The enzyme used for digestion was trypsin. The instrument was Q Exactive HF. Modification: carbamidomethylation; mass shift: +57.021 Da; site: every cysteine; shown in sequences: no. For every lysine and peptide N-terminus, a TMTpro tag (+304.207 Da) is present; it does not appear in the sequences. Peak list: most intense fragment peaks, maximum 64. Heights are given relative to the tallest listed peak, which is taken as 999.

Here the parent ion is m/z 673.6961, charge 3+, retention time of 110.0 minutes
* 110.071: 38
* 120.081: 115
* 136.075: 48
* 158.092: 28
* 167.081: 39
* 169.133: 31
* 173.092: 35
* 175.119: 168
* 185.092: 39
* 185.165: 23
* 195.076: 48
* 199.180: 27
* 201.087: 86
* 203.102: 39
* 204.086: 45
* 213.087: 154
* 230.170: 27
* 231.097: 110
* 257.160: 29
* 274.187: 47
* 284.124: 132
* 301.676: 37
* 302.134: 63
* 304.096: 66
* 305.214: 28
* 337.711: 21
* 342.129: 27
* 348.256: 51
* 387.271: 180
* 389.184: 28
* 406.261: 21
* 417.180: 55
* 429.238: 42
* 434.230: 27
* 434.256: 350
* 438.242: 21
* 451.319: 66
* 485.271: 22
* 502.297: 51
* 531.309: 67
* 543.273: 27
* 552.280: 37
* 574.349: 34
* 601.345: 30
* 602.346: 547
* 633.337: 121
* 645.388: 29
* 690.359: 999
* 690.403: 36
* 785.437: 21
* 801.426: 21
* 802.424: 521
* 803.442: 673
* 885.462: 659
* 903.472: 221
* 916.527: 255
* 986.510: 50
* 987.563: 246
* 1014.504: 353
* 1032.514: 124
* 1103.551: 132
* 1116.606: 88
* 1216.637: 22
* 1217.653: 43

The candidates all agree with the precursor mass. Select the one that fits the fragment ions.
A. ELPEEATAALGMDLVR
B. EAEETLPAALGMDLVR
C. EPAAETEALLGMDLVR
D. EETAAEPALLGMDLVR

Answer: C

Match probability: 0.99
Fragment ions:
ion	m/z
y1	175.119
y2	274.187
y3	387.271
y4	502.297
y5	633.337
y6	690.359
y7	803.442
y8	916.527
y9	987.563
y10	1116.606
y11	1217.653
b1	434.256
b2	531.309
b3	602.346
b5	802.424
b6	903.472
b7	1032.514
b8	1103.551
b9	1216.637
y1-NH3	158.092
y2-NH3	257.160
y4-NH3	485.271
y7-H2O	785.437
b6-H2O	885.462
b7-H2O	1014.504
a1	406.261
a3	574.349
int. AE-CO	173.092
int. AE	201.087
int. ET-CO	203.102
int. ET-H2O	213.087
int. ET	231.097
int. AET-H2O	284.124
int. AET	302.134
int. GMD	304.096
int. LGMD	417.180
intact tag	305.214